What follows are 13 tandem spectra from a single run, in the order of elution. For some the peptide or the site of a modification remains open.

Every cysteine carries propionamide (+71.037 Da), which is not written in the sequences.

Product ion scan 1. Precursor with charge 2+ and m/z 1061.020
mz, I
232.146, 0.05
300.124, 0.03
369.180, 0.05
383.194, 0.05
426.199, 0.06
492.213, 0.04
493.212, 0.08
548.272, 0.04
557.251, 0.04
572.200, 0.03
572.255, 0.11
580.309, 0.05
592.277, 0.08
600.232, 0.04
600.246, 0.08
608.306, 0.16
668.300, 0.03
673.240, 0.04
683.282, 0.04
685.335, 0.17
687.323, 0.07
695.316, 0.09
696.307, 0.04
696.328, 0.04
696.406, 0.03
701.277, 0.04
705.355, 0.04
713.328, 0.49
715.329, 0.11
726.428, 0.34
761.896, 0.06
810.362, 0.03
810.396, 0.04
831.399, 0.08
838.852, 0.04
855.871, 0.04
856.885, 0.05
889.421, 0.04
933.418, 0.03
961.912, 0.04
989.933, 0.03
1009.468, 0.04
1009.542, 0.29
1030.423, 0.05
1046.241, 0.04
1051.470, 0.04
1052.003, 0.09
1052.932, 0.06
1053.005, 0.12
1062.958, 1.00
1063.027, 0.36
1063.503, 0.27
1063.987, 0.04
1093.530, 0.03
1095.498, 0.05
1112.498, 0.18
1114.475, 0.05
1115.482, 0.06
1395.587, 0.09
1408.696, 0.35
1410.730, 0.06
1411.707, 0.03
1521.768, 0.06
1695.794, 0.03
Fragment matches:
726.43: y7
1009.54: y10
1408.70: y13
1521.77: y14
426.20: b5
600.25: b6
713.33: b7
810.40: b8
1112.50: b10
1395.59: b13
695.32: b7-H2O
685.34: a7
1052.00: precursor-H2O++
369.18: int PDGV
683.28: int PCQPGE
Potential peptides: {"GPDGVCIPCQPGEPGQLVGR": "high, 85%", "PGDGVCIPCQPGEPGQLVGR": "very low, 5%"}

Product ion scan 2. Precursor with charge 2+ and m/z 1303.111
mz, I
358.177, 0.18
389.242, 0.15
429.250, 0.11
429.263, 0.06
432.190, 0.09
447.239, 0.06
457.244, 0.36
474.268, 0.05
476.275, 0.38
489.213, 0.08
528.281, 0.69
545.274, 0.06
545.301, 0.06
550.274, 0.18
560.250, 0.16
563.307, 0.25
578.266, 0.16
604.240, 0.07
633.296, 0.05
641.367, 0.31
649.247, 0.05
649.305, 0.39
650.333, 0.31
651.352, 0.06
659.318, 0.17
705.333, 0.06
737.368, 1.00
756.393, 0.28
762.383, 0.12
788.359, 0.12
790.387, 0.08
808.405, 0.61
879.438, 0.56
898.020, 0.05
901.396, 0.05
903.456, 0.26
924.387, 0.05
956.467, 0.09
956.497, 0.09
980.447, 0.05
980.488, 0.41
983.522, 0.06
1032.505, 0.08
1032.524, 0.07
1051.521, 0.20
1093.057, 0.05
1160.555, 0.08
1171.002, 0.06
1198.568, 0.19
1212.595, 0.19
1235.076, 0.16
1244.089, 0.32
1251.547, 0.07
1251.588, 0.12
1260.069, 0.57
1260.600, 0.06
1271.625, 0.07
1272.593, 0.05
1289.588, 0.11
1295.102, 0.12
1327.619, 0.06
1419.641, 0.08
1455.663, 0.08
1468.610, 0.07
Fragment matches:
474.27: y4
545.30: y5
956.47: y9
432.19: b4
545.27: b5
659.32: b6
457.24: y4-NH3
528.28: y5-NH3
Potential peptides: {"GM(ox)QVINPM(ox)GWDAFGLPAENAAVER": "high, 90%"}

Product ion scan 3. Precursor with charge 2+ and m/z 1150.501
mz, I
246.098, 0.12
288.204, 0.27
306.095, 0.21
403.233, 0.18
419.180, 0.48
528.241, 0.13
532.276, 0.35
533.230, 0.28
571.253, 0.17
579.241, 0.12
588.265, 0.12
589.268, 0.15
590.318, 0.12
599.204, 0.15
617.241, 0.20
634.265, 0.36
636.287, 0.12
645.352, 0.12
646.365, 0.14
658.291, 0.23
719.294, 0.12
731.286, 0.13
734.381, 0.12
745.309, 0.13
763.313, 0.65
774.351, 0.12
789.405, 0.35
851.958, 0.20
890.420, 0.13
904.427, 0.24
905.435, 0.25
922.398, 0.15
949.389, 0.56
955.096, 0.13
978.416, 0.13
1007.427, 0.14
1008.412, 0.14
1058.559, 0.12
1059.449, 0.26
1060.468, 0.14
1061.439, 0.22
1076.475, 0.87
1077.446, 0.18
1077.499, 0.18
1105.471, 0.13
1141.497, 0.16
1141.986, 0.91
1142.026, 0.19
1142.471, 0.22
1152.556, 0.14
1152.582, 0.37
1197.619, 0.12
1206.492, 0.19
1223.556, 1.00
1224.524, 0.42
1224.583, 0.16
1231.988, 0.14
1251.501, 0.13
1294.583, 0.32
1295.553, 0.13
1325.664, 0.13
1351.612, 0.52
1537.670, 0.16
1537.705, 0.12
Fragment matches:
288.20: y2
403.23: y3
532.28: y4
645.35: y5
789.41: y7
904.43: y8
1076.48: y10
1223.56: y11
1294.58: y12
1351.61: y13
1537.71: y14
306.10: b2
419.18: b3
533.23: b4
634.27: b5
763.31: b6
949.39: b7
1077.45: b9
1224.52: b10
617.24: b5-NH3
745.31: b6-H2O
1059.45: b9-H2O
1206.49: b10-H2O
1141.50: precursor-H2O++
1141.99: precursor-NH3++
905.44: y8 M+1
Potential peptides: {"MCINTEWGAFGDDGSLEDIR": "very high, 99%"}

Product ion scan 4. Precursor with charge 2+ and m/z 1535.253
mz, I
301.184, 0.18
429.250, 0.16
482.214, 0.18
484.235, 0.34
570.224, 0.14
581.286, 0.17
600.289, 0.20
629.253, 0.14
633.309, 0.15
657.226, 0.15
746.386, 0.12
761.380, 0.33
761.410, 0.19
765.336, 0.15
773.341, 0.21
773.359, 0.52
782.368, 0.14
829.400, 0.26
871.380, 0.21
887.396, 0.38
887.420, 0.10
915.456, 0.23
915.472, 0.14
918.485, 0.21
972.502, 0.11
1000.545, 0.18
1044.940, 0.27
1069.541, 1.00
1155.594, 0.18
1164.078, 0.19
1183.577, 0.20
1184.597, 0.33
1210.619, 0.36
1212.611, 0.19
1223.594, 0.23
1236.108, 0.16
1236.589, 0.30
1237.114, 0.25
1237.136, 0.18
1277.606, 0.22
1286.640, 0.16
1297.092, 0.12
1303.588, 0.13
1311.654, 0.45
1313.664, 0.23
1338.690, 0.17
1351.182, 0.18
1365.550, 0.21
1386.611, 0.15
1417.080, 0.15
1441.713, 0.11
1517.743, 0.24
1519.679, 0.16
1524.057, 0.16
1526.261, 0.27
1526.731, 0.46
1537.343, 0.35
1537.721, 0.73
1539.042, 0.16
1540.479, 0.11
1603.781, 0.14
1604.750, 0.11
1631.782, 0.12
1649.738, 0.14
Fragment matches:
301.18: y3
429.25: y4
761.38: y8
915.47: y10
972.50: y11
1069.54: y12
1183.58: y14
1311.65: y16
1236.11: y26++
773.34: b6
887.40: b7
1210.62: b10
581.29: b5-H2O
1526.26: precursor-H2O++
1526.73: precursor-NH3++
Potential peptides: {"ELEQVCNPIISGLYQGAGGPGPGGFGAQGPK": "high, 90%"}

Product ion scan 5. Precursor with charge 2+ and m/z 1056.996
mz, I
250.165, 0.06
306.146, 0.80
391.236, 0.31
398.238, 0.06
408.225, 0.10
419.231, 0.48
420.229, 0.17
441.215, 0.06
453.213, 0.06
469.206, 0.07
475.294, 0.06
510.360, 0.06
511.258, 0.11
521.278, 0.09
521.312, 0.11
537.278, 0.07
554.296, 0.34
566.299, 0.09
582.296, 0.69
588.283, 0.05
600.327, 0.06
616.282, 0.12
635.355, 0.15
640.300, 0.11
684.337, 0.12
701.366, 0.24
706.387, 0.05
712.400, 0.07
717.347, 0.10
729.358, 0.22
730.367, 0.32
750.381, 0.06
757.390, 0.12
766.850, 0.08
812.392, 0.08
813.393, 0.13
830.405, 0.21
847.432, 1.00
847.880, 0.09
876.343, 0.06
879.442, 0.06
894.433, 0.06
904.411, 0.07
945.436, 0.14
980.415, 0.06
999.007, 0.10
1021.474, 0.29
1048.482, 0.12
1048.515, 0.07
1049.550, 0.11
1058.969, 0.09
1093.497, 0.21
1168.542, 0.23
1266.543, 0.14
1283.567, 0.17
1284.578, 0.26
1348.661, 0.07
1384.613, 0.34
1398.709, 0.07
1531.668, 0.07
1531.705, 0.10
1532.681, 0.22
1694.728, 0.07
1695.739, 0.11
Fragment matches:
408.23: y3
521.31: y4
635.36: y5
750.38: y6
847.43: y7
1021.47: y8
1168.54: y9
1283.57: y10
1384.61: y11
1531.71: y12
1694.73: y13
847.88: y13++
904.41: y14++
306.15: b3
419.23: b4
582.30: b5
729.36: b6
830.41: b7
945.44: b8
1266.54: b10
812.39: b7-H2O
391.24: a4
554.30: a5
701.37: a6
1048.48: precursor-NH3++
511.26: int AYIY
1284.58: y10 M+1
1695.74: y13 M+1
Potential peptides: {"AAYIYFTDFCPDNLFNK": "very high, 99%"}

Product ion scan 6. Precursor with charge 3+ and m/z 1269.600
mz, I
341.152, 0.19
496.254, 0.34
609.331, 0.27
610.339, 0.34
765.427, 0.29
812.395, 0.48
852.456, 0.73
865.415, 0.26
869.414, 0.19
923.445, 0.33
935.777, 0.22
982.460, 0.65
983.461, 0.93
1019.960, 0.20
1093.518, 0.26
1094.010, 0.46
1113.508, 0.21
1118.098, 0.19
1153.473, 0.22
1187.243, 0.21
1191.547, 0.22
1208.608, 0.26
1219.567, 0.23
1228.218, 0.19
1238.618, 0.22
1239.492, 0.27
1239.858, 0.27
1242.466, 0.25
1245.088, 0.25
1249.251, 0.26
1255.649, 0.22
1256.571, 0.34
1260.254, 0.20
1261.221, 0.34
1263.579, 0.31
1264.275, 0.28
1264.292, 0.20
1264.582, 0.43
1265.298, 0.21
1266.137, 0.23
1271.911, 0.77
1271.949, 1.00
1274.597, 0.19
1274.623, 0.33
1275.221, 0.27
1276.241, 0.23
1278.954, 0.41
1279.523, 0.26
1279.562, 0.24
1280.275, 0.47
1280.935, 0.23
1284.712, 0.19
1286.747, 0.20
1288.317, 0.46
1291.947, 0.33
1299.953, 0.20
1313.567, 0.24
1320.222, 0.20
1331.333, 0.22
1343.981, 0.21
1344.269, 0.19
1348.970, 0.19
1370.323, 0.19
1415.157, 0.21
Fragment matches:
496.25: y4
609.33: y5
765.43: y7
852.46: y8
812.40: y14++
869.41: y15++
982.46: y17++
1113.51: y19++
1263.58: precursor-H2O+++
Potential peptides: {"IPPNFEVSHDFAINFDPENPECEEISGVIASYR": "high, 90%"}

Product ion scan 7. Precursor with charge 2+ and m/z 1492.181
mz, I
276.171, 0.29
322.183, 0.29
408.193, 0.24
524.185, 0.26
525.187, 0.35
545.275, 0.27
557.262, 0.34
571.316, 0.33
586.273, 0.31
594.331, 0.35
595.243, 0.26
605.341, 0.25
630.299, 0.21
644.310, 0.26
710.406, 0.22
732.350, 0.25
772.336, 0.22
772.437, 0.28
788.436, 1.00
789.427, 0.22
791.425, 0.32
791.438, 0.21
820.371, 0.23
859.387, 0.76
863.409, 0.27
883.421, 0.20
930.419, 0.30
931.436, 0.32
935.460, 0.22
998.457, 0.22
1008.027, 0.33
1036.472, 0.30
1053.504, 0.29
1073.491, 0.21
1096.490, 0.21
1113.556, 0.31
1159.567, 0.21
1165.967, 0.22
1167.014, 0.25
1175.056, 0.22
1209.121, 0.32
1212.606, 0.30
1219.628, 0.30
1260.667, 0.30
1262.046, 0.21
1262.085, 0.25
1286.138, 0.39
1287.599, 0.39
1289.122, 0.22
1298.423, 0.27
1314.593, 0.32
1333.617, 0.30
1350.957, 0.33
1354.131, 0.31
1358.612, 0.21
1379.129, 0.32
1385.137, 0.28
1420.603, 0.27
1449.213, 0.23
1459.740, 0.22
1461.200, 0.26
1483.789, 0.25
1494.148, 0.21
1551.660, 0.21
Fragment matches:
788.44: y7
644.31: b5
859.39: b8
930.42: b9
Potential peptides: {"VEQLCSGAAYCQFM(ox)DMLFPGCISLK": "very low, 30%", "VEQLCSGAAYCQFMDM(ox)LFPGCISLK": "very low, 25%"}

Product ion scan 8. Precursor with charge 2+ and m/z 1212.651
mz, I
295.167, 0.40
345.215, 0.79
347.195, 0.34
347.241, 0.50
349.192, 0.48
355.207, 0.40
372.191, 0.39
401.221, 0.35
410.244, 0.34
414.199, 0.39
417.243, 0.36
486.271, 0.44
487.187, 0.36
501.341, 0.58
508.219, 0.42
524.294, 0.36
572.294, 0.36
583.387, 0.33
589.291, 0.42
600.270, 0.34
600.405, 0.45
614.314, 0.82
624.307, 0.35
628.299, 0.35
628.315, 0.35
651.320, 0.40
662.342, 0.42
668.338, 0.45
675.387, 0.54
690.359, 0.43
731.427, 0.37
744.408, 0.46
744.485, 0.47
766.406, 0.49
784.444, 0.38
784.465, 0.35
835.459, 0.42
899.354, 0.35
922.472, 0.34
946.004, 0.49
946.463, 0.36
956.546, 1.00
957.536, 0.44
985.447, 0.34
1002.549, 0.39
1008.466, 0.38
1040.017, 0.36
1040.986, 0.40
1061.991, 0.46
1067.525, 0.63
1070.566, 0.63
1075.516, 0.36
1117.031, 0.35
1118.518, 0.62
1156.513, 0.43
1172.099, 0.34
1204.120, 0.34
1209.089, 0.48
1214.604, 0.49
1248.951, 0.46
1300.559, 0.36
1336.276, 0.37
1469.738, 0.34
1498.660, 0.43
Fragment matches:
501.34: y4
600.41: y5
956.55: y9
1070.57: y10
614.31: b6
583.39: y5-NH3
766.41: b8-H2O
1204.12: precursor-NH3++
Potential peptides: {"IISGNELGFFYLNPDSGVLQLK": "low, 60%"}

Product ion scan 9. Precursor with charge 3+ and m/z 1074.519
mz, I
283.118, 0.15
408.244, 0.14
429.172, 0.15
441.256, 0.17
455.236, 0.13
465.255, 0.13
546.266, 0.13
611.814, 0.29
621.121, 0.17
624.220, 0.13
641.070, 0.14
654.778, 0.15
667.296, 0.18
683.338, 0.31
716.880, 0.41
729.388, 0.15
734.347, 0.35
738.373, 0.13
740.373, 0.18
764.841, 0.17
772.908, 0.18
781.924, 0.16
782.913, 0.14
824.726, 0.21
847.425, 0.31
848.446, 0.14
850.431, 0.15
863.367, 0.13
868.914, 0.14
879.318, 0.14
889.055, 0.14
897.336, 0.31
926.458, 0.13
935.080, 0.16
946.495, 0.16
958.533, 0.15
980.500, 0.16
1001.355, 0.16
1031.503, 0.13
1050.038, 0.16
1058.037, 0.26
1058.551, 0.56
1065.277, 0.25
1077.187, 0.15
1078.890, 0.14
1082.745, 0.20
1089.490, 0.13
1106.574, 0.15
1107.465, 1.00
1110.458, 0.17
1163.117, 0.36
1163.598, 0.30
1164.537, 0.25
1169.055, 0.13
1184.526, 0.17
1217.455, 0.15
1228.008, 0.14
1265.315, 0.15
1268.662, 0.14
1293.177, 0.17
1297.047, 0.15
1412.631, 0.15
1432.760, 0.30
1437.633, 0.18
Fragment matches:
734.35: y6
847.43: y7
946.50: y8
611.81: y10++
1432.76: y12
716.88: y12++
1058.04: y19++
1163.12: y21++
897.34: b8
1107.47: b10
879.32: b8-H2O
Potential peptides: {"M(ox)YPTDDSAPLPAGTLDQPLFEVIQEAMQK": "high, 90%"}

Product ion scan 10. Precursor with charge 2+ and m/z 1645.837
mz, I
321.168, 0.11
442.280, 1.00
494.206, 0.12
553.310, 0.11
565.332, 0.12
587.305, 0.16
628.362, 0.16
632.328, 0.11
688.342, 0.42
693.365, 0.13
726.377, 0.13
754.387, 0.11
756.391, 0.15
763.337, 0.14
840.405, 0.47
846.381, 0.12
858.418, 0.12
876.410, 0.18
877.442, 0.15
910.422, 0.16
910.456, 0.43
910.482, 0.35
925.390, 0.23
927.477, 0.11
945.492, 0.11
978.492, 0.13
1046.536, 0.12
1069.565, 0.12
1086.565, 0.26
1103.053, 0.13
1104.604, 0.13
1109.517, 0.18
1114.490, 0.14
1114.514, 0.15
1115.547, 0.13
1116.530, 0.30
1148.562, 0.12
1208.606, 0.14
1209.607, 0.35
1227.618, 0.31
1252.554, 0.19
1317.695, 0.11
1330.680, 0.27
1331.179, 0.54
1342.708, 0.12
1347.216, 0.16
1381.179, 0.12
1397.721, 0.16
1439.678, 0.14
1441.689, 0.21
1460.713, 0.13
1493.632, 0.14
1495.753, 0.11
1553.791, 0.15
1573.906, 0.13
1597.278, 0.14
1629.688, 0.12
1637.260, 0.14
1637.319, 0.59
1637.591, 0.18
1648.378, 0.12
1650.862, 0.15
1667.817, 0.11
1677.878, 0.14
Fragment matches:
442.28: y4
756.39: y7
910.48: y9
1114.51: y11
1227.62: y12
1397.72: y14
1103.05: y21++
1330.68: y26++
688.34: b7
1086.57: b11
553.31: y5-NH3
1209.61: y12-H2O
858.42: b9-H2O
1637.32: precursor-NH3++
1331.18: y26++ M+1
Potential peptides: {"STLITDGSTPINLFNTAFGLLGM(ox)GPEGQPLGR": "high, 90%"}

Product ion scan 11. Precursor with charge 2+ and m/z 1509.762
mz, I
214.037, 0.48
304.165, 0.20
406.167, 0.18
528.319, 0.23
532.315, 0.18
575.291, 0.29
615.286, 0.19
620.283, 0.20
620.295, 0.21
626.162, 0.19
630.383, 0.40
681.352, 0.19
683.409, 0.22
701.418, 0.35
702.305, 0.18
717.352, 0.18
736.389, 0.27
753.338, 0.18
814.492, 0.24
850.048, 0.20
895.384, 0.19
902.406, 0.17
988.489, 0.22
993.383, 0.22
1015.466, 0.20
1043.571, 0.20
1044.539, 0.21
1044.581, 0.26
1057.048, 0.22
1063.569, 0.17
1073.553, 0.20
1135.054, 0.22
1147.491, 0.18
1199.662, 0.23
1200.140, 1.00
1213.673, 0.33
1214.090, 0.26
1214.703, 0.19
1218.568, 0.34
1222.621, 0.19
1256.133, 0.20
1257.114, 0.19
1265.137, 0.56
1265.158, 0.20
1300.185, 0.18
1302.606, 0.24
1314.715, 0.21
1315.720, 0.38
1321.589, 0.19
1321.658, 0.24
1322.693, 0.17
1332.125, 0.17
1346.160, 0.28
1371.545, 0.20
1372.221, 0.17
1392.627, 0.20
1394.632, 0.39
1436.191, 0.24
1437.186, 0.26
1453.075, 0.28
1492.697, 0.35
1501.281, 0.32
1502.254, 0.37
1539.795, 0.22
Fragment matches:
630.38: y5
701.42: y6
814.49: y7
1043.57: y9
1213.67: y11
1314.72: y12
1200.14: y22++
620.30: b5
717.35: b6
1321.59: b11
1392.63: b12
683.41: y6-H2O
1256.13: y23-NH3++
1501.28: precursor-NH3++
Potential peptides: {"FETLEPEM(ox)NTLAAQITAVNDIAEQLLK": "high, 90%"}

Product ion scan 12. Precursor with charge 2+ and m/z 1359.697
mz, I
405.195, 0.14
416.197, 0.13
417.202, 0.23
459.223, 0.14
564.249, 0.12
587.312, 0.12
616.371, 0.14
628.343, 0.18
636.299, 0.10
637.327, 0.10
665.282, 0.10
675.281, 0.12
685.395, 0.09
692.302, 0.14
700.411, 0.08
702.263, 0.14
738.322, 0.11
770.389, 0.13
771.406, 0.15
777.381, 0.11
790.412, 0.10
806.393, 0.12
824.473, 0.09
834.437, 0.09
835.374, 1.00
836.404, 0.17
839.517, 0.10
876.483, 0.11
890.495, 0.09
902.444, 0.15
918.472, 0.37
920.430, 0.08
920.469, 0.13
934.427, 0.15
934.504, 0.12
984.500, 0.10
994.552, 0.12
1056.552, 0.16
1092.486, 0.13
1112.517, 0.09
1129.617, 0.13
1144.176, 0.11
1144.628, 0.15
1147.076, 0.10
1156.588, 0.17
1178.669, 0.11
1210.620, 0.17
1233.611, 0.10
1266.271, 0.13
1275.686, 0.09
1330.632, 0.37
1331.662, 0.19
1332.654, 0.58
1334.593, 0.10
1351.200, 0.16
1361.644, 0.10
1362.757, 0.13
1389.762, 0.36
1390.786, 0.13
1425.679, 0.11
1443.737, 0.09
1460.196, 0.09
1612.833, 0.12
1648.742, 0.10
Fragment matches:
738.32: y5
835.37: y6
934.43: y7
1233.61: y10
1330.63: y11
1443.74: y12
564.25: b4
692.30: b5
918.47: b7
1275.69: b10
1156.59: y19-NH3++
675.28: b5-NH3
1351.20: precursor-NH3++
416.20: int LCQ
Potential peptides: {"FELCQLLPLFLPPTTVPPECYR": "high, 90%"}

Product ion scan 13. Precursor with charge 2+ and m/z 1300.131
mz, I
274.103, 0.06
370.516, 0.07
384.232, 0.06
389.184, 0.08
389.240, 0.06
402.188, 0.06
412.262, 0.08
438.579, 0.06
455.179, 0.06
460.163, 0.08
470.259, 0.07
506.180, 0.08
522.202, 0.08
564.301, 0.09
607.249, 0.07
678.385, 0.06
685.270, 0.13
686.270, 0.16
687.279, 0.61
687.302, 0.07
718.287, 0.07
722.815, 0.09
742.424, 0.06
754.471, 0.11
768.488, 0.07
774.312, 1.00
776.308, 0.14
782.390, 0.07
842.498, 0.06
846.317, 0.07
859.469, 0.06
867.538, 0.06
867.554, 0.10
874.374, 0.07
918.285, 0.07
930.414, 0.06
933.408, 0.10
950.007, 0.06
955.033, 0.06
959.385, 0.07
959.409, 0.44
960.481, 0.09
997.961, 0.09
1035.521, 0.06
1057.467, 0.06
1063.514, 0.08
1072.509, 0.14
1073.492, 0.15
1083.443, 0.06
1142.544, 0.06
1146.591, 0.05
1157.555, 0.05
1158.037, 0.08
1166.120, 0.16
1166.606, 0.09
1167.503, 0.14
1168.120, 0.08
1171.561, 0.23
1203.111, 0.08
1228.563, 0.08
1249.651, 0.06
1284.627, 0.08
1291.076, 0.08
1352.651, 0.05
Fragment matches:
687.28: y5
774.31: y6
959.41: b8
1171.56: b10
460.16: int TDDQ
470.26: int DQLL
522.20: int SPCY
Potential peptides: {"(pyro)-QQFTDDQLLVLTDLLVSPCYYA": "high, 90%"}

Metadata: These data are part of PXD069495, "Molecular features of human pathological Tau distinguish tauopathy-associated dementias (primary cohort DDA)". Material from Homo sapiens was analysed. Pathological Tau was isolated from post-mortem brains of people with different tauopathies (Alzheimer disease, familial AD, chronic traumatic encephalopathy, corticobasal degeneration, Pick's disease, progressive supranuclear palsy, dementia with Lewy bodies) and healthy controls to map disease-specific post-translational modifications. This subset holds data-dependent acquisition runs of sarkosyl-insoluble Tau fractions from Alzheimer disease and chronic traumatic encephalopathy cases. Recorded for this sample: material: cerebral cortex; clinical group: chronic traumatic encephalopathy; extract: sarkosyl-insoluble fraction. The protease used was trypsin. Instrument for these spectra: timsTOF Pro.